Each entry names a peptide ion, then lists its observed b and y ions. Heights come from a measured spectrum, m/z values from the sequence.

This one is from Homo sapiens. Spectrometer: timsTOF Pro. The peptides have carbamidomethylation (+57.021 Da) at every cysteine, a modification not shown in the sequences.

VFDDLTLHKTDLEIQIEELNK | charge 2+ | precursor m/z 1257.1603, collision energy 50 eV
503.282 (rel. int. 787) = y4
632.325 (rel. int. 1000) = y5
691.330 (rel. int. 214) = b6
873.468 (rel. int. 843) = y7
941.473 (rel. int. 461) = b8
1228.678 (rel. int. 798) = y10
1398.726 (rel. int. 809) = b12

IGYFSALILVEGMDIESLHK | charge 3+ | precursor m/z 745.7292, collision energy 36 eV
334.176 (rel. int. 764) = b3
481.245 (rel. int. 836) = b4
484.288 (rel. int. 473) = y4
515.255 (rel. int. 500) = y9++
613.330 (rel. int. 927) = y5
639.314 (rel. int. 618) = b6
726.414 (rel. int. 764) = y6
742.395 (rel. int. 818) = y13++
752.398 (rel. int. 536) = b7
834.455 (rel. int. 609) = y15++
841.441 (rel. int. 309) = y7
951.506 (rel. int. 1000) = y17++
972.482 (rel. int. 591) = y8
978.566 (rel. int. 518) = b9
1029.503 (rel. int. 636) = y9
1158.546 (rel. int. 791) = y10
1257.614 (rel. int. 727) = y11

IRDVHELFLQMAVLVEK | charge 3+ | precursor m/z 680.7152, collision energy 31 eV
311.177 (rel. int. 691) = b5++
375.698 (rel. int. 1000) = b6++
459.260 (rel. int. 133) = y8++
484.288 (rel. int. 467) = b4
488.308 (rel. int. 545) = y4
505.775 (rel. int. 806) = b8++
515.802 (rel. int. 691) = y9++
562.317 (rel. int. 679) = b9++
587.376 (rel. int. 552) = y5
621.347 (rel. int. 842) = b5
626.346 (rel. int. 739) = b10++
658.413 (rel. int. 715) = y6
691.866 (rel. int. 709) = b11++
727.385 (rel. int. 606) = b12++
789.454 (rel. int. 291) = y7
828.463 (rel. int. 479) = y14++
833.461 (rel. int. 139) = b14++
863.473 (rel. int. 497) = b7
917.512 (rel. int. 479) = y8
1010.542 (rel. int. 121) = b8
1030.597 (rel. int. 279) = y9
1123.626 (rel. int. 442) = b9
1177.665 (rel. int. 327) = y10

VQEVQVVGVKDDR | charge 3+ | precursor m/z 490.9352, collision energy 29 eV
290.146 (rel. int. 337) = y2
345.182 (rel. int. 474) = y6++
357.177 (rel. int. 598) = b3
394.717 (rel. int. 502) = y7++
405.173 (rel. int. 309) = y3
444.251 (rel. int. 485) = y8++
508.280 (rel. int. 402) = y9++
533.268 (rel. int. 251) = y4
584.304 (rel. int. 220) = b5
632.336 (rel. int. 581) = y5
689.358 (rel. int. 1000) = y6
788.426 (rel. int. 388) = y7
887.495 (rel. int. 725) = y8
1015.553 (rel. int. 251) = y9
1114.621 (rel. int. 96) = y10

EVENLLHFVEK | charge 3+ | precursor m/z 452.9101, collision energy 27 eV
229.118 (rel. int. 300) = b2
276.155 (rel. int. 285) = y2
585.288 (rel. int. 278) = b5
659.351 (rel. int. 1000) = y5
772.435 (rel. int. 315) = y6

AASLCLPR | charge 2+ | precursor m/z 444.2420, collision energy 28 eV
272.172 (rel. int. 403) = y2
385.256 (rel. int. 483) = y3
545.286 (rel. int. 1000) = y4
658.370 (rel. int. 396) = y5
713.365 (rel. int. 454) = b7
745.403 (rel. int. 861) = y6
816.440 (rel. int. 520) = y7

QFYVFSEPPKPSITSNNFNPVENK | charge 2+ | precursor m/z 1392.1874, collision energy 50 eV
390.198 (rel. int. 1000) = y3
538.266 (rel. int. 969) = b4
586.320 (rel. int. 643) = y5
847.431 (rel. int. 521) = y7
901.409 (rel. int. 439) = b7

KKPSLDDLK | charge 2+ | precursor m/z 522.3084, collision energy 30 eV
260.197 (rel. int. 387) = y2
603.335 (rel. int. 496) = y5
690.367 (rel. int. 401) = y6
784.420 (rel. int. 482) = b7
787.420 (rel. int. 1000) = y7
915.515 (rel. int. 241) = y8

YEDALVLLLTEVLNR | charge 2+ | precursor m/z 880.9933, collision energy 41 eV
402.246 (rel. int. 519) = y3
408.140 (rel. int. 256) = b3
479.177 (rel. int. 865) = b4
501.314 (rel. int. 461) = y4
592.261 (rel. int. 654) = b5
630.357 (rel. int. 526) = y5
691.330 (rel. int. 680) = b6
731.405 (rel. int. 936) = y6
804.414 (rel. int. 680) = b7
844.489 (rel. int. 622) = y7
917.498 (rel. int. 429) = b8
957.573 (rel. int. 1000) = y8
1030.582 (rel. int. 327) = b9
1070.657 (rel. int. 808) = y9
1131.630 (rel. int. 423) = b10
1169.725 (rel. int. 404) = y10
1282.809 (rel. int. 449) = y11

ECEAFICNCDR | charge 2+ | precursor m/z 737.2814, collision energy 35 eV
290.081 (rel. int. 684) = b2
290.146 (rel. int. 961) = y2
419.123 (rel. int. 336) = b3
450.177 (rel. int. 274) = y3
490.160 (rel. int. 436) = b4
564.219 (rel. int. 718) = y4
637.229 (rel. int. 409) = b5
724.250 (rel. int. 1000) = y5
750.313 (rel. int. 309) = b6
837.334 (rel. int. 510) = y6
910.343 (rel. int. 235) = b7
984.403 (rel. int. 371) = y7
1055.440 (rel. int. 344) = y8
1184.482 (rel. int. 85) = y9

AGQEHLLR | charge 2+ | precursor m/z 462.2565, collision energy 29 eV
288.203 (rel. int. 190) = y2
386.167 (rel. int. 401) = b4
401.287 (rel. int. 591) = y3
523.226 (rel. int. 216) = b5
538.346 (rel. int. 1000) = y4
636.310 (rel. int. 273) = b6
667.389 (rel. int. 531) = y5
795.447 (rel. int. 202) = y6
852.469 (rel. int. 398) = y7